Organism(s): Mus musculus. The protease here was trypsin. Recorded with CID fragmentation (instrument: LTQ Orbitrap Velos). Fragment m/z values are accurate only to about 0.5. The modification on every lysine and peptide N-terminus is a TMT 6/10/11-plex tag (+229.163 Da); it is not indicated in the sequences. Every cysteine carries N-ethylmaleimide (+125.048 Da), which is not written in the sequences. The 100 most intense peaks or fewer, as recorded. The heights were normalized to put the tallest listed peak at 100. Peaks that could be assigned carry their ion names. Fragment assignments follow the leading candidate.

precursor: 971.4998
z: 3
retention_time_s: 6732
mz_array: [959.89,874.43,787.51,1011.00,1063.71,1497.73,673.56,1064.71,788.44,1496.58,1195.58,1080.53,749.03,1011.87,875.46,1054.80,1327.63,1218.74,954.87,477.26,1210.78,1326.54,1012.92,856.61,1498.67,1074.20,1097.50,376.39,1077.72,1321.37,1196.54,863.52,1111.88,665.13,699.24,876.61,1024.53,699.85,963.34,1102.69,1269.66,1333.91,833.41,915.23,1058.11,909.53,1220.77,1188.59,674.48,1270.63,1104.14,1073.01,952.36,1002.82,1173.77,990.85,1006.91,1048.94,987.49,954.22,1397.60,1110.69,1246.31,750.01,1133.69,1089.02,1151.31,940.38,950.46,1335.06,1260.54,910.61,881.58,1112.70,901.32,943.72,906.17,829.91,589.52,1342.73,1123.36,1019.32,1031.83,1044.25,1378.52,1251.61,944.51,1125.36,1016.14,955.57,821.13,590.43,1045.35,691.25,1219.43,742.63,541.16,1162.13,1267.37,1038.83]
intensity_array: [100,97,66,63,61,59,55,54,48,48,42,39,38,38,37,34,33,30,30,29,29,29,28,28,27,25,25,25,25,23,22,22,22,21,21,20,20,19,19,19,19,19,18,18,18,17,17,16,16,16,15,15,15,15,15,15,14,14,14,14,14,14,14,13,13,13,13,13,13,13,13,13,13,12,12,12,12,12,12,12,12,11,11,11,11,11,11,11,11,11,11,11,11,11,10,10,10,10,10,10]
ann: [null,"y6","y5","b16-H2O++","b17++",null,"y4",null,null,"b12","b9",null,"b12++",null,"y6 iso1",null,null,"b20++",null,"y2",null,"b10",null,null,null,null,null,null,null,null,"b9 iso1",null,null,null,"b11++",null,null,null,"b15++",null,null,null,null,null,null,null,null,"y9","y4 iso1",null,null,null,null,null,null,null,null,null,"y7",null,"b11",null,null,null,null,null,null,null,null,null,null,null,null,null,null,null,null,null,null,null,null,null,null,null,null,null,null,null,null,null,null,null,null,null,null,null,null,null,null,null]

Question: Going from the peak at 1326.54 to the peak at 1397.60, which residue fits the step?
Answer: The match is alanine (A): gap 71.06, residue mass 71.04.

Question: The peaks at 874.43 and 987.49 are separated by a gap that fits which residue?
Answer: Spacing 113.06 -> leucine or isoleucine (L/I), residue mass 113.08.

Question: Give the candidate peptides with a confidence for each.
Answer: SFPNAYNTAMAVCNSISNPVTK
P(correct): 99%
Alternative assignments: none found

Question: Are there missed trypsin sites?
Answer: Count: 0.

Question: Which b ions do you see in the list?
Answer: b9, b10, b11, b12, b15, b17 and b20.

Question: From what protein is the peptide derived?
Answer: mRNA-capping enzyme (Rngtt, O55236), residues 534 to 555.